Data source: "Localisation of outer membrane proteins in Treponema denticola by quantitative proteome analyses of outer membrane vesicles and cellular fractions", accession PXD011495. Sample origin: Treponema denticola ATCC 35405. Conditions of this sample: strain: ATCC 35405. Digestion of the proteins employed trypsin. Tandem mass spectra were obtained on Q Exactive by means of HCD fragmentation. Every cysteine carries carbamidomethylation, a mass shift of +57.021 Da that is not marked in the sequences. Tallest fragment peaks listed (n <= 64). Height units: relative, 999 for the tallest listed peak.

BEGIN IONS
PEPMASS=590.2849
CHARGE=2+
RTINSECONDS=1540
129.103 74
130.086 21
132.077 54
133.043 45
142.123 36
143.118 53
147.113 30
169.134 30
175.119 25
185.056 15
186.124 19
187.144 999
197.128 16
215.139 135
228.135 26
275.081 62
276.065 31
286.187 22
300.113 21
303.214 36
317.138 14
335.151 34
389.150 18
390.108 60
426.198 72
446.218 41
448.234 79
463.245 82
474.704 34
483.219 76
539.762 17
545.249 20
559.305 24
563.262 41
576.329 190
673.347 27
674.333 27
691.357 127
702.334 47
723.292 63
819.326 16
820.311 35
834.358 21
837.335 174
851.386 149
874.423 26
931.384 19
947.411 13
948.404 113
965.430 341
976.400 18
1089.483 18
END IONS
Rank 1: TLNCDICRK, 99%
Mods: only the fixed ones
Precursor mass error: +1.4 ppm
Cleavages seen: 8 of 8
Source protein: Uncharacterized protein (TDE_1483, Q73MM5)
Position in protein: 3-11
Species: Treponema denticola
Observed mass: 1178.555 Da
Order not shown by the fragments: none
Fragment matches: y1-H2O 129.10, y1-NH3 130.09, imm. C(cam) 133.04, y1 147.11, a2 187.14, b2-H2O 197.13, b2 215.14, int(LN) 228.14, int(NC) 275.08, int(CD) 276.07, y2-NH3 286.19, y2 303.21, int(CR) 317.14, int(CDI) 389.15, int(NCD) 390.11, y6(2+) 426.20, y3-NH3 446.22, y3 463.25, y7-NH3(2+) 474.70, y7(2+) 483.22, y8(2+) 539.76, int(DICR) 545.25, y4-NH3 559.31, y4 576.33, y5-H2O 673.35, y5-NH3 674.33, y5 691.36, y6-NH3 834.36, y6 851.39, y7-H2O 947.41, y7-NH3 948.40, y7 965.43